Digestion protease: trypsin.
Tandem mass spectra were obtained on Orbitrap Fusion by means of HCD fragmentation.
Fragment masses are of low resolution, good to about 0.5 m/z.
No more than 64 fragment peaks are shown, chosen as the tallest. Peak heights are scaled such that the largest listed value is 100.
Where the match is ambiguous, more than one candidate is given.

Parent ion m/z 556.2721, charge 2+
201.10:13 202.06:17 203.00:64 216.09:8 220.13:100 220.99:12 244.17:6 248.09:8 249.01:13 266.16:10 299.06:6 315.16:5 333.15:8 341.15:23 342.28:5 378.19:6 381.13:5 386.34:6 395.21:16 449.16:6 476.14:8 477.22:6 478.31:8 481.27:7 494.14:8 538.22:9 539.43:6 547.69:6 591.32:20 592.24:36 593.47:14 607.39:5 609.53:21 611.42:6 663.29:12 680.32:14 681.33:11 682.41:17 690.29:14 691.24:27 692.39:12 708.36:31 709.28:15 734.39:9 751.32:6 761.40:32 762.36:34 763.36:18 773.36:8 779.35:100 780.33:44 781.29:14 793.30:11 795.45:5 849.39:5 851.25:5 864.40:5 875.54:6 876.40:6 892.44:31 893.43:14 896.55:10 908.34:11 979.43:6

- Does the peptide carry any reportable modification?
  No, none.

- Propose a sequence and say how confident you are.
  QHEVDVAISN - firm

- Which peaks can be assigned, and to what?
  202.06 y2-H2O
220.13 y2
248.09 b2-H2O
266.16 b2
315.16 y3-H2O
333.15 y3
378.19 b3-NH3
395.21 b3
494.14 b4
591.32 b5-H2O
592.24 b5-NH3
680.32 a6
690.29 b6-H2O
691.24 b6-NH3
692.39 b6-NH3 isotope
708.36 b6
709.28 b6 isotope
761.40 b7-H2O
762.36 b7-NH3
763.36 b7-NH3 isotope
779.35 b7
780.33 b7 isotope
875.54 b8-NH3
892.44 b8
893.43 b8 isotope
979.43 b9

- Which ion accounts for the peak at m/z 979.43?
  The ion b9 accounts for m/z 979.43: the first 9 residues (QHEVDVAIS), charge 1+.

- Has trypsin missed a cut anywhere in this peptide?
  No site was missed.